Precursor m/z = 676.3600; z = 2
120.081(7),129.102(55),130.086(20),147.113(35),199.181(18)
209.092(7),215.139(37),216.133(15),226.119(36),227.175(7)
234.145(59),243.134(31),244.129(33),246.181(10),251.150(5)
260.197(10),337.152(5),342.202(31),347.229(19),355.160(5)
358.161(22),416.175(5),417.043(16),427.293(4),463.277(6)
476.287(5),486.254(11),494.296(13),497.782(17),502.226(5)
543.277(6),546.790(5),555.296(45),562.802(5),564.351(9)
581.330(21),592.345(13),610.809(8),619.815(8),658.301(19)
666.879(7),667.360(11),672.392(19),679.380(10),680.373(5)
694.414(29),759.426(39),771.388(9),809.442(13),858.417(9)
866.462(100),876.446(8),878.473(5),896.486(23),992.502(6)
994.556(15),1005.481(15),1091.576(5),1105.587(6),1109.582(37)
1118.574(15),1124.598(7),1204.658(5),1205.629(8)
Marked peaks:
* 866.462 = y8+
* 234.145 = y2+
* 129.102 = y1-H2O+
* 555.296 = y10++
* 1109.582 = y10+
* 215.139 = a2+
* 147.113 = y1+
* 244.129 = int(N(deam)K)
* 243.134 = b2+
* 694.414 = y6+
* 358.161 = b3+
* 581.330 = y5+
* 130.086 = y1-NH3+
* 347.229 = y3+
* 658.301 = b6+
* 497.782 = y9++
* 994.556 = y9+
* 216.133 = y2-H2O+
* 1005.481 = b9+
* 1118.574 = b10+
* 494.296 = y4+
* 809.442 = y7+
* 667.360 = prec-H2O++
* 486.254 = b4+
* 771.388 = b7+
* 858.417 = b8+
* 610.809 = y11-H2O++
* 619.815 = y11++
* 120.081 = immonium F
* 543.277 = b5+
* 416.175 = int(N(deam)KGD)
* 476.287 = y4-H2O+
* 1091.576 = y10-H2O+
Peptide call: LEN(deam)KGDLSFLSK
Posterior probability: 99%
Modifications: deamidation on N3
Elemental formula: C60H98N14O21
Matched intensity: 68%
From protein: Outer dynein arm-docking complex subunit 4 (ODAD4, Q96NG3)
Protein's organism: Homo sapiens
Order not fixed by the main ion series: none

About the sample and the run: Source species: Homo sapiens. Digest: trypsin. Fragmentation was done with HCD.